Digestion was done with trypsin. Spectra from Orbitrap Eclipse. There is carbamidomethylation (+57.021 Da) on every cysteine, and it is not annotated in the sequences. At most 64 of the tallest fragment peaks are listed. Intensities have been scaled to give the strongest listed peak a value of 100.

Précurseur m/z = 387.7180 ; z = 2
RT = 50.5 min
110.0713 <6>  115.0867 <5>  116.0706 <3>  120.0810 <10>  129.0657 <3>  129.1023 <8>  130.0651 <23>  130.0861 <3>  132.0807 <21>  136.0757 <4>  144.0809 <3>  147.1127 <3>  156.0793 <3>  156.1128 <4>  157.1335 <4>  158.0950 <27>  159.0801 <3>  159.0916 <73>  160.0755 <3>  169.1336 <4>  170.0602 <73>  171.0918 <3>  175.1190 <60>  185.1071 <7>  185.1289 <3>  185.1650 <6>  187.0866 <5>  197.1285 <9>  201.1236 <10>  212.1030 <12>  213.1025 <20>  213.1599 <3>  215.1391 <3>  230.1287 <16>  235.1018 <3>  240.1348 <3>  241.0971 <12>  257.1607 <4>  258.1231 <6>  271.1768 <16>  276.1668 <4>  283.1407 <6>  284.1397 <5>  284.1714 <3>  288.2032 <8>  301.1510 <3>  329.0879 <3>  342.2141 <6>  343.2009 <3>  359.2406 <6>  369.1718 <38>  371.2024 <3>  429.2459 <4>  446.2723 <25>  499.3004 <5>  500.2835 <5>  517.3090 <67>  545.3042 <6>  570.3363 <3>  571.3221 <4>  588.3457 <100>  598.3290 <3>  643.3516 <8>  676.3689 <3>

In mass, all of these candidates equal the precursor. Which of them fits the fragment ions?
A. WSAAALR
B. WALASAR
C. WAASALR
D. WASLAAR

C, peptide WAASALR. Series b and y, matched ions: 4 for A, 5 for B, 7 for C and 4 for D.

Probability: 99%
Ions assigned:
175.1190 → y1
288.2032 → y2
359.2406 → y3
446.2723 → y4
517.3090 → y5
588.3457 → y6
258.1231 → b2
158.0950 → y1-NH3
271.1768 → y2-NH3
342.2141 → y3-NH3
429.2459 → y4-NH3
499.3004 → y5-H2O
500.2835 → y5-NH3
570.3363 → y6-H2O
571.3221 → y6-NH3
230.1287 → a2
157.1335 → int(AL-CO)
185.1289 → int(AL)
301.1510 → int(AASA)
159.0916 → imm W